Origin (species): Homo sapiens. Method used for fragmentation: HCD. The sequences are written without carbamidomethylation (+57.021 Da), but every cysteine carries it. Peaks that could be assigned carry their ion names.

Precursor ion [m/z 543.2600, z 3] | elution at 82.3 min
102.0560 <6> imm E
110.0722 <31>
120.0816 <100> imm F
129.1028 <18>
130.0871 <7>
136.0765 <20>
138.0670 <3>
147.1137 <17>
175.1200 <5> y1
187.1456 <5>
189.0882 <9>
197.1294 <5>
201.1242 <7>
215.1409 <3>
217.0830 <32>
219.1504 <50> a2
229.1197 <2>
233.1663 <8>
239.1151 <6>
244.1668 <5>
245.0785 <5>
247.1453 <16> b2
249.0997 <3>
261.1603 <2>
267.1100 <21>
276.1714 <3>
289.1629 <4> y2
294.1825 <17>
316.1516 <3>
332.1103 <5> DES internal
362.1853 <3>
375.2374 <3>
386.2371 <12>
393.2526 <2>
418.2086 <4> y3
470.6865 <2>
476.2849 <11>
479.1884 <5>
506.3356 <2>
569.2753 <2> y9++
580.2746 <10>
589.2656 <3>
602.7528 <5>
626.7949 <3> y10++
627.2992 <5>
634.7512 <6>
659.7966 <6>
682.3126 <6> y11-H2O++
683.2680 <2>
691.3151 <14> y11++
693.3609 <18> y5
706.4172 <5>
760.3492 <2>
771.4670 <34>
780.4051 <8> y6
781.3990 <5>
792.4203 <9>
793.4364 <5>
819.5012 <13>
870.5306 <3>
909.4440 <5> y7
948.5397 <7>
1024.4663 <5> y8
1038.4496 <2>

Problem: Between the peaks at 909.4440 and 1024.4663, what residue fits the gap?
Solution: They sit 115.0223 apart, and that matches aspartate (D) (residue mass 115.0269).

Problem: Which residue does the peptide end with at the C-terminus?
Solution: Arginine, symbol R.

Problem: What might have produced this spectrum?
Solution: {"FVEDLDESFKENR": 0.99}

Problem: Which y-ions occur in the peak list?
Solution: y1, y2, y3, y5, y6, y7, y8, y9, y10 and y11.

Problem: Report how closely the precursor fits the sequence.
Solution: Taking 543.2581 as the calculated m/z, the error equals +3.4 ppm.

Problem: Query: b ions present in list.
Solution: b2.